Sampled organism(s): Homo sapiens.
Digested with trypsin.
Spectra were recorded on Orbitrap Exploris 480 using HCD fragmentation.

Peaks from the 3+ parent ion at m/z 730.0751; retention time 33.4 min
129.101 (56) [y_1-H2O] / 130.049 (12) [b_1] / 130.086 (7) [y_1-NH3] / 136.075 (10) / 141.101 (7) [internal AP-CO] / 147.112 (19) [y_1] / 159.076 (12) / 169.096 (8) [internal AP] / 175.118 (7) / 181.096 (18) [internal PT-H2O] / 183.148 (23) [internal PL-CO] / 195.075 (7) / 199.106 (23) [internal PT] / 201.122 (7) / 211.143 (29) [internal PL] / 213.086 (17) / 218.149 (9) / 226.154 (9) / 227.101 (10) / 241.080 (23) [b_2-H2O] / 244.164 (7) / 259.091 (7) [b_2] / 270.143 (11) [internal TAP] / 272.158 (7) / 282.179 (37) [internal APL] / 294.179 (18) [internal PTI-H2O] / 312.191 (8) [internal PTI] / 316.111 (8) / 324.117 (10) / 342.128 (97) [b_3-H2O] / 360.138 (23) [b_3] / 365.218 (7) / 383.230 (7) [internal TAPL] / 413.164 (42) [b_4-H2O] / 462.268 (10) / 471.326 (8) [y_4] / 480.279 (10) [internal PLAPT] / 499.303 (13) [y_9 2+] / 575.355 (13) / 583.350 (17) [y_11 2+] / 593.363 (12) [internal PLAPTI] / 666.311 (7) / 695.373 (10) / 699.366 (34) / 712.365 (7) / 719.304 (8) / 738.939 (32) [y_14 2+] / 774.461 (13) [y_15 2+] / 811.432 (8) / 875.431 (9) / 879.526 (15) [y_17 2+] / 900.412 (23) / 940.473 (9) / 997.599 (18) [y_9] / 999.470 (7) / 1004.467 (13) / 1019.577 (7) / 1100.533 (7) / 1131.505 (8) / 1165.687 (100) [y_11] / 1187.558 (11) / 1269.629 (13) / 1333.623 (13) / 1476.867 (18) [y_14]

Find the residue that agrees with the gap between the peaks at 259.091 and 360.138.
Between the peaks lies a gap of 101.047, matching threonine (T), for which the residue mass is 101.048.

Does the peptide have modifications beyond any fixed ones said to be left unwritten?
Yes, it bears acetylation on the N-terminus.

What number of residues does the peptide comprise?
It contains 21 residues.

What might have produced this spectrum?
(+42.01)-SETAPLAPTIPAPAEKTPVKK - 99%